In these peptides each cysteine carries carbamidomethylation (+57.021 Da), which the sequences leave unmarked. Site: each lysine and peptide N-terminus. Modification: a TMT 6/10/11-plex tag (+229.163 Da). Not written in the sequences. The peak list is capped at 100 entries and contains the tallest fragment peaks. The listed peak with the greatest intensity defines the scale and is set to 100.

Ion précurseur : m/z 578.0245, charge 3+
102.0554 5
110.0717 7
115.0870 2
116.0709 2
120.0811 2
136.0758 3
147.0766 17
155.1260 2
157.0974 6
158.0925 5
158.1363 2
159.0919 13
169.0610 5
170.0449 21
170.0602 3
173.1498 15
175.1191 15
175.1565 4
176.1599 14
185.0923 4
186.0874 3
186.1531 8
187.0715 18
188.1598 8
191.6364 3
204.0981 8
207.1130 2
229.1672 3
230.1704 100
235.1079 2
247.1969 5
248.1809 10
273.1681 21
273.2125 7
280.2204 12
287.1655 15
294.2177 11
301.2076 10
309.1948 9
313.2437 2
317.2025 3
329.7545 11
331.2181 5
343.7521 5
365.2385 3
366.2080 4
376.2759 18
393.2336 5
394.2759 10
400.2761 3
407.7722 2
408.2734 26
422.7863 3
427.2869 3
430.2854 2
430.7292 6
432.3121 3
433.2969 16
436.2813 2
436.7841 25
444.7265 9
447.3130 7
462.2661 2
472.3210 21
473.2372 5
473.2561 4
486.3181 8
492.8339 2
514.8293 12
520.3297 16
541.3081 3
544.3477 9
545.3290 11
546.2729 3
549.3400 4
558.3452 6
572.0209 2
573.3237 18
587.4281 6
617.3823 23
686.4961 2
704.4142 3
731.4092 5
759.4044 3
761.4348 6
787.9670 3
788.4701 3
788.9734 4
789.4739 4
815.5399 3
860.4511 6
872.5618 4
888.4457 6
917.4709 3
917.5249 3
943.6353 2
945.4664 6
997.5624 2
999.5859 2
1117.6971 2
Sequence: KVEGVGSPSGK - high, 99%
Molecular formula: C68[13C]12H137N16[15N]3O22 | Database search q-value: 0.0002 | Precursor neutral mass: 1731.052 Da | Order not fixed by the main ion series: none
Explained peaks: 102.06 (E immonium), 230.17 (cleaved tag), 294.22 (b1++), 309.19 (y4++), 343.75 (b2++), 376.28 (y1), 408.27 (b3++), 433.30 (y2), 436.78 (b4++), 486.32 (b5++), 514.83 (b6++), 520.33 (y3), 549.34 (b7-H2O++), 558.35 (b7++), 572.02 (p-H2O+++), 573.32 (y10++), 587.43 (b1), 617.38 (y4), 686.50 (b2), 704.41 (y5), 761.43 (y6), 815.54 (b3), 872.56 (b4), 917.52 (y8)

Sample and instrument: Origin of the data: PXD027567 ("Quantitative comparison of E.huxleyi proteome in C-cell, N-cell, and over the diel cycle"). The biological source of the sample is Emiliania huxleyi. Cleaved with trypsin. Instrument = Q Exactive HF; fragmentation = HCD.